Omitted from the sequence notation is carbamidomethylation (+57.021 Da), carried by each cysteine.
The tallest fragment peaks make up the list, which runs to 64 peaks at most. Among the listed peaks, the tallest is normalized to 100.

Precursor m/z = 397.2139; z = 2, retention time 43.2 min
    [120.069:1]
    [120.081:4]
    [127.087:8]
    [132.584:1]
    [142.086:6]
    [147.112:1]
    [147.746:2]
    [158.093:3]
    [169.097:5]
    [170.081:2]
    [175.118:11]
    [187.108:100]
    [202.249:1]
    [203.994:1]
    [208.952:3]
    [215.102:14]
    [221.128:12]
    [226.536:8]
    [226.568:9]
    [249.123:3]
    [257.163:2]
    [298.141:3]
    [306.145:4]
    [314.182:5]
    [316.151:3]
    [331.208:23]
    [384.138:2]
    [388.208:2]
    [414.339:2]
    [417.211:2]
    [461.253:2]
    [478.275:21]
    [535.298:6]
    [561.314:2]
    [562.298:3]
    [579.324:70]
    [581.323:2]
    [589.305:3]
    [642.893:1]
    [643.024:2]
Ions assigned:
120.081 → imm F
158.093 → y1-NH3
175.118 → y1
187.108 → a2
215.102 → b2
221.128 → internal TF-CO
249.123 → internal TF
257.163 → y2-NH3
298.141 → b3-H2O
306.145 → internal TFG
314.182 → y3-NH3
316.151 → b3
331.208 → y3
388.208 → parent-H2O^2
461.253 → y4-NH3
478.275 → y4
561.314 → y5-H2O
562.298 → y5-NH3
579.324 → y5
Candidates:
* DVTFGVR [0.95]
Molecular formula: C35H56N10O11 | Precursor error: +0.3 ppm | Matched intensity: 80% | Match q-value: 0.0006 | Source protein: Purine nucleoside phosphorylase (SAMN02745226_00481, A0A1M7S540) | Location: 97-103 | Stretches of unproven order: D1-V2, G5-V6

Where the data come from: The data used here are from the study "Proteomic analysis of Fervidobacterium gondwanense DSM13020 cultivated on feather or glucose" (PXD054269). Sample species: Fervidobacterium gondwanense DSM 13020. Sample conditions: strain: DSM 13020; genome: CP126501. Protein cleavage by trypsin. Instrument used: Orbitrap Exploris 480.